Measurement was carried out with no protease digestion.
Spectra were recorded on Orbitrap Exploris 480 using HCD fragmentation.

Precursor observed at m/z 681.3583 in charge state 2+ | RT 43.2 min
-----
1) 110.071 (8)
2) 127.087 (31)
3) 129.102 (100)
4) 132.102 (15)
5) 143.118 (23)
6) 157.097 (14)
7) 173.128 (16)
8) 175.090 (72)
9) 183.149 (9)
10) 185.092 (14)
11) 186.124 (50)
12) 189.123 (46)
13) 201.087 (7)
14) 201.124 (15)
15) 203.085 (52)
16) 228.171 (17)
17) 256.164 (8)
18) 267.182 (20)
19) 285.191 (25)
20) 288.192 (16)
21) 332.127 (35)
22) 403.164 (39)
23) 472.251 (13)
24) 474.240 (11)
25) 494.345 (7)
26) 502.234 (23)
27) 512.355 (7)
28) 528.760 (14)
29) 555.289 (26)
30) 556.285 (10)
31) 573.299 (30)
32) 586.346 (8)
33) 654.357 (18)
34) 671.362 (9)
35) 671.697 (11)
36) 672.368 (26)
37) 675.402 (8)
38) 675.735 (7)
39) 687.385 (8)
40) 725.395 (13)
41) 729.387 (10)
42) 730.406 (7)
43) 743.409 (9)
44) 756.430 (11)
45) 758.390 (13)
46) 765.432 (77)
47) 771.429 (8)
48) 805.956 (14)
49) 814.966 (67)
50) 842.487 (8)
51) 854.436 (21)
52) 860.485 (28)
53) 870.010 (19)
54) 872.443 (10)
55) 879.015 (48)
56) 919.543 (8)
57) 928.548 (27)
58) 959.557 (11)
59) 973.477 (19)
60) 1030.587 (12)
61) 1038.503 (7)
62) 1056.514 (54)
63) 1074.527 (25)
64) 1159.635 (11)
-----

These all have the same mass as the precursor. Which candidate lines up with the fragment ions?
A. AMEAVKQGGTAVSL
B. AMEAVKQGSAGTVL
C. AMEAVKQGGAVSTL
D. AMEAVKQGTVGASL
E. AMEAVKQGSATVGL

E; AMEAVKQGSATVGL.

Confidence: very strong, 99%
Annotation:
175.090	a2
1056.514	b11-H2O
203.085	b2
189.123	y2
403.164	b4
332.127	b3
860.485	y9
1074.527	b11
502.234	b5
973.477	b10
288.192	y3
132.102	y1
528.760	b11-H2O++
758.390	b7
1030.587	y11
474.240	a5
1159.635	y12
959.557	y10